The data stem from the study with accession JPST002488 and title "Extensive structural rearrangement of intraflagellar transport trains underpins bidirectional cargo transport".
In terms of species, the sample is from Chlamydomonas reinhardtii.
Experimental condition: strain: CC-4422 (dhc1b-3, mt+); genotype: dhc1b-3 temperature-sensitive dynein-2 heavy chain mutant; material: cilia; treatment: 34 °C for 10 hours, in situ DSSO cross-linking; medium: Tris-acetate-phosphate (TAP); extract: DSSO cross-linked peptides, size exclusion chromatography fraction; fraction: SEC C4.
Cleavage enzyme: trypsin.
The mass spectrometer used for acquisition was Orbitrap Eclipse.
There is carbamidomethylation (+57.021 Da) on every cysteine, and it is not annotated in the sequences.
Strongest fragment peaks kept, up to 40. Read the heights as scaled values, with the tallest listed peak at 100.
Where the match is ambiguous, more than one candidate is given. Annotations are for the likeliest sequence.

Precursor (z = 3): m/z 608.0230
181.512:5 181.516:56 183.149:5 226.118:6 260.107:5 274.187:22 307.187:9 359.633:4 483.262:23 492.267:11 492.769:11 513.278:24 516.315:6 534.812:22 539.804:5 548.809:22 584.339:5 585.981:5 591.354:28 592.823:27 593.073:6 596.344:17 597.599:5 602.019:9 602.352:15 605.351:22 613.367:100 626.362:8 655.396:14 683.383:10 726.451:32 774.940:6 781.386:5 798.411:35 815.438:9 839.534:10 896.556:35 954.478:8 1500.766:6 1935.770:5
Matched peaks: 274.187 -> y_2, 307.187 -> y_5++, 483.262 -> b_9-H2O++, 492.267 -> b_9++, 492.769 -> b_9++ 13C, 513.278 -> b_4, 516.315 -> y_4, 539.804 -> b_10-H2O++, 548.809 -> b_10++, 596.344 -> y_5-NH3, 602.019 -> precursor-H2O+++, 602.352 -> precursor-NH3+++, 605.351 -> b_11++, 613.367 -> y_5, 626.362 -> b_5, 655.396 -> y_12++, 683.383 -> b_6, 726.451 -> y_6, 774.940 -> b_14++, 781.386 -> b_7-NH3, 798.411 -> b_7, 839.534 -> y_7, 896.556 -> y_8
Leading candidate: QRIDLGDKGLLPLEVR
Est. probability: 99%
Modified residues: none
Molecular formula: C80H140N24O24
Theoretical neutral mass: 1821.0472 Da
Error: -0.0 ppm
Intensity explained: 69%
Backbone bonds with an ion: 10 of 15
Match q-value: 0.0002
Taxon: Chlamydomonas reinhardtii
Measured neutral mass: 1821.047 Da